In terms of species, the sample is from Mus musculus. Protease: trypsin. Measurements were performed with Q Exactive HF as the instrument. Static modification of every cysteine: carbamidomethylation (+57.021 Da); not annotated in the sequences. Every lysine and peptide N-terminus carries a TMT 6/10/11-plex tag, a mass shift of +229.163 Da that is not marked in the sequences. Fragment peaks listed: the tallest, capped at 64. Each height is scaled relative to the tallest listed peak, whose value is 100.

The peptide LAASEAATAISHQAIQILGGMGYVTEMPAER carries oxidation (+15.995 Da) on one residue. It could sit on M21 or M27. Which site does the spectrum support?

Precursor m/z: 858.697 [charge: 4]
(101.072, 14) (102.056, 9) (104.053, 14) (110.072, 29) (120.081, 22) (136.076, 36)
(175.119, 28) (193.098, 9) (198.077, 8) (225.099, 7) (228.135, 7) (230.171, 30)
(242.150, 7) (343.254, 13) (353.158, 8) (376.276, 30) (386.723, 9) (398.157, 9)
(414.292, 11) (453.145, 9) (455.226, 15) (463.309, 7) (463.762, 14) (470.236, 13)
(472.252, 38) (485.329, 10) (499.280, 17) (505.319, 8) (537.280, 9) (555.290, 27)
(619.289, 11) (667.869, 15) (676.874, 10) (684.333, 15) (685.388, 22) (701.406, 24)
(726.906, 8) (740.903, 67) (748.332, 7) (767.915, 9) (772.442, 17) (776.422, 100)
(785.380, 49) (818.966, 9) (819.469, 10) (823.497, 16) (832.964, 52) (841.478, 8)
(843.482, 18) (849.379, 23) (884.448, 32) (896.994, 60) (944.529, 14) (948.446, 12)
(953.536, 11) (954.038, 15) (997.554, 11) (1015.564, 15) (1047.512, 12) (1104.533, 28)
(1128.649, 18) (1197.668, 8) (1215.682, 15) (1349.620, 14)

The evidence from y5 at 619.289, y7 at 849.379 and y8 at 948.446 fits M27 and not M21. The site is M27, that is, LAASEAATAISHQAIQILGGMGYVTEM[Oxidation]PAER.

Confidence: confident, 99%
Annotated peaks: Imm-Q = 101.072, Imm-E = 102.056, Imm-M = 104.053, Imm-H = 110.072, Imm-Y = 136.076, y1 = 175.119, SH internal = 225.099, LGG internal = 228.135, intact tag = 230.171, IQ internal = 242.150, b1 = 343.254, SHQ internal = 353.158, b2 = 414.292, y4-NH3 = 455.226, y4 = 472.252, b3 = 485.329, y5-CH4SO = 555.290, y5 = 619.289, b12-H2O 2+ = 667.869, b12 2+ = 676.874, y6-CH4SO = 684.333, b5 = 701.406, b13 2+ = 740.903, y6 = 748.332, b14-NH3 2+ = 767.915, b6 = 772.442, b14 2+ = 776.422, y7-CH4SO = 785.380, b15 2+ = 832.964, b7 = 843.482, y7 = 849.379, y8-CH4SO = 884.448, b16 2+ = 896.994, b8 = 944.529, y8 = 948.446, b17 2+ = 953.536, b17 2+ iso1 = 954.038, b9-H2O = 997.554, b9 = 1015.564, y9-CH4SO = 1047.512, y10-CH4SO = 1104.533, b10 = 1128.649, b11-H2O = 1197.668, b11 = 1215.682, y13-CH4SO = 1349.620